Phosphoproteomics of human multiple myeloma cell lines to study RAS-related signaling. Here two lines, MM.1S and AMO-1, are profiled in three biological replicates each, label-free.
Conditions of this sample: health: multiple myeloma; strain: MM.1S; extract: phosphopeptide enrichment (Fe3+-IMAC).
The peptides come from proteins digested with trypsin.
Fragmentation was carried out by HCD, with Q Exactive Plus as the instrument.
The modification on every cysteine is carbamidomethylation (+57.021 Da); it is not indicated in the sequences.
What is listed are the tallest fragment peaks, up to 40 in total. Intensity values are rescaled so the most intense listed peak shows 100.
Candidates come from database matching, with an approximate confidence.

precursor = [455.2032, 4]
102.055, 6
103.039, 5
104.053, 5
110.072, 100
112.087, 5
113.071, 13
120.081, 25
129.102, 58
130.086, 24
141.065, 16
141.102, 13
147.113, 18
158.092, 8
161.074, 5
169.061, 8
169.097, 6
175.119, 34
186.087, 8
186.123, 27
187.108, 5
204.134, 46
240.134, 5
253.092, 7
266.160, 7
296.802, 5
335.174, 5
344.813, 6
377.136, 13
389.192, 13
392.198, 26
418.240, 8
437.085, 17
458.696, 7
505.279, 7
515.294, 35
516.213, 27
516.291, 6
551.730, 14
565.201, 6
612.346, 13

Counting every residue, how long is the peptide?
16 residues in total.

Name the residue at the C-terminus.
K = lysine.

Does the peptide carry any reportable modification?
Yes, the peptide has phosphorylation on S4.

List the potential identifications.
HKGS(ph)EEEHDALIGMGK, 0.99

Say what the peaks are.
102.055 is immonium E, 104.053 is immonium M, 110.072 is immonium H, 129.102 is y1-H2O, 130.086 is y1-NH3, 147.113 is y1, 186.123 is y2-H2O, 187.108 is y2-NH3, 204.134 is y2, 253.092 is int(HD), 266.160 is b2, 335.174 is y3, 377.136 is b9^3+, 392.198 is y4, 458.696 is b8-H3PO4^2+, 505.279 is y5, 516.213 is b9-H3PO4^2+, 551.730 is b10-H3PO4^2+, 565.201 is b9^2+

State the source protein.
Trinucleotide repeat-containing gene 18 protein (TNRC18, O15417), residues 1576 to 1591.

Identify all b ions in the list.
b2 and b9.

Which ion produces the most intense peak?
Peak at m/z 110.072, assigned immonium H: the immonium ion of histidine.

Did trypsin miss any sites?
The chain stayed uncut after K2, which makes 1.